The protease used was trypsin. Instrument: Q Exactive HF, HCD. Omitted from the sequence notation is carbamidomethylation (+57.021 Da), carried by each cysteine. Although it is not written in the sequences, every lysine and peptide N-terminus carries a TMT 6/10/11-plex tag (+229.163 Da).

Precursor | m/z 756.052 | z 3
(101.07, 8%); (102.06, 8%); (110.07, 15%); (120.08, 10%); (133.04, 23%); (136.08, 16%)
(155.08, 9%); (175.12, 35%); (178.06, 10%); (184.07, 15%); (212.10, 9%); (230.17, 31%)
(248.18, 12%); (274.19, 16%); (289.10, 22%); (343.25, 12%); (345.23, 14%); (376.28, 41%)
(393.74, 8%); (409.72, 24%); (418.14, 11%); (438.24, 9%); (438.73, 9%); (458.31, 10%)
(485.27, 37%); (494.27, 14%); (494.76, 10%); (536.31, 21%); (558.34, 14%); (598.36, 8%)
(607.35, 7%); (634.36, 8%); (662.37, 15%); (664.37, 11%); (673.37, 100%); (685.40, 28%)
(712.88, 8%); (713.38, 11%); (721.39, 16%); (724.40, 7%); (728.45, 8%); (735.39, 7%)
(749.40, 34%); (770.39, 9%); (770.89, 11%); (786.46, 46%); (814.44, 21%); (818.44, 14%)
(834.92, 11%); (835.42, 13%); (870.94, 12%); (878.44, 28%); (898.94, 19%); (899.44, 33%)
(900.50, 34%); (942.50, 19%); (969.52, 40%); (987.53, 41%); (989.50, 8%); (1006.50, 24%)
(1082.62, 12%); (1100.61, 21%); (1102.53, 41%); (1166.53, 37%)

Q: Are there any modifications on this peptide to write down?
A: Affirmative: oxidation on M15.

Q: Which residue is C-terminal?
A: Arginine, written R.

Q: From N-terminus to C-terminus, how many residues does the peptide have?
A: Residues: 19.

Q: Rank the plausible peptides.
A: ISGADINSICQESGM[Oxidation]LAVR
Match confidence: 99%

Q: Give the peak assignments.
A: {"imm. Q": 101.07, "imm. E": 102.06, "imm. C(cam)": 133.04, "y1": 175.12, "cleaved tag": 230.17, "y2": 274.19, "CQ internal": 289.10, "b1": 343.25, "y3": 345.23, "CQE internal": 418.14, "y4": 458.31, "b4": 558.34, "y6": 662.37, "b5": 673.37, "y7-CH4SO": 685.40, "y7": 749.40, "b6": 786.46, "y8-CH4SO": 814.44, "y8": 878.44, "b7": 900.50, "y9-CH4SO": 942.50, "b8-H2O": 969.52, "b8": 987.53, "y9": 1006.50, "b9-H2O": 1082.62, "b9": 1100.61, "y10-CH4SO": 1102.53, "y10": 1166.53}

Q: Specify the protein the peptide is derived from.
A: 26S proteasome regulatory subunit 6B (Psmc4, Q63570), residues 370 to 388.

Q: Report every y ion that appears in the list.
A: y1, y2, y3, y4, y6, y7, y8, y9 and y10.

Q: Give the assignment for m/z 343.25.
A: The ion b1 accounts for m/z 343.25: the first residue (I), charge 1+.

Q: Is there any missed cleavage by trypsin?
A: No.